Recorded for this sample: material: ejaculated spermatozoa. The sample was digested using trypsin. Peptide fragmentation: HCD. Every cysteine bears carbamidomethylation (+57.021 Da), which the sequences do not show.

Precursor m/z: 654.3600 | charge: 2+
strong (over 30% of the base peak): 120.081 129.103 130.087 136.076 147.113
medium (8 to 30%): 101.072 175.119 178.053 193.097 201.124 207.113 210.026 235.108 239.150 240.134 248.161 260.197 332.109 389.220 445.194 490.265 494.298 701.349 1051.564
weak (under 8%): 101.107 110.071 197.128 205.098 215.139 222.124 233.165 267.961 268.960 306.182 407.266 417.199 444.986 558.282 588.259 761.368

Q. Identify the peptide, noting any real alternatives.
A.
1. KQSEDIISFIK [90%]

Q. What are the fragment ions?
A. 101.072 [imm(Q)], 101.107 [a1], 120.081 [imm(F)], 129.103 [y1-H2O], 130.087 [y1-NH3], 147.113 [y1], 239.150 [b2-H2O], 240.134 [b2-NH3], 260.197 [y2], 332.109 [int(SED)], 407.266 [y3], 445.194 [int(SEDI)], 494.298 [y4], 588.259 [b5], 701.349 [b6], 1051.564 [y9]